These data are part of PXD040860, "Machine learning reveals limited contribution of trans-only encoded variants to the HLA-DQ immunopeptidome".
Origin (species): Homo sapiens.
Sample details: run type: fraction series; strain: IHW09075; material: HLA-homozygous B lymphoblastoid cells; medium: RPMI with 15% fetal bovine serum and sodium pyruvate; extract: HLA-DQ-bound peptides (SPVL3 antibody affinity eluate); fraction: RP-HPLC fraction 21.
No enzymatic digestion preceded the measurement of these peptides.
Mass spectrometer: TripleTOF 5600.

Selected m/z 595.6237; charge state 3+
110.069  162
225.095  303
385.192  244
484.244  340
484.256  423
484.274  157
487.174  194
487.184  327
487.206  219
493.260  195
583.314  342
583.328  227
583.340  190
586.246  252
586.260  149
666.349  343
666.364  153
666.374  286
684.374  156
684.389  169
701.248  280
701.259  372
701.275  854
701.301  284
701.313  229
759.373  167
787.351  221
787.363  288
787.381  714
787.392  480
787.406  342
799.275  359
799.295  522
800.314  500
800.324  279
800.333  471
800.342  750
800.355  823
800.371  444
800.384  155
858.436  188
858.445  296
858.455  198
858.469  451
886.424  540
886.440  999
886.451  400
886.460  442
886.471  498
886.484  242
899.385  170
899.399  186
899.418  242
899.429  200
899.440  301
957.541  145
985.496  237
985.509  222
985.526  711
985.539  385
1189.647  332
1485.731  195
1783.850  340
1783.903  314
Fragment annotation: 110.069 [imm. H], 385.192 [b(7)-18^2+], 484.256 [b(4)], 487.174 [y(4)], 493.260 [b(9)^2+], 583.314 [b(5)], 586.246 [y(5)], 666.364 [b(6)-18], 684.374 [b(6)], 701.275 [y(6)], 759.373 [a(7)], 787.381 [b(7)], 800.342 [y(7)], 858.445 [a(8)], 886.440 [b(8)], 899.418 [y(8)], 985.509 [b(9)]
Possible identities:
#1 RTPEVTCVVVDVSHED | confident
Calculated mass: 1783.8411 Da | Precursor mass error: +4.6 ppm | Backbone bonds with an ion: 9 of 15 | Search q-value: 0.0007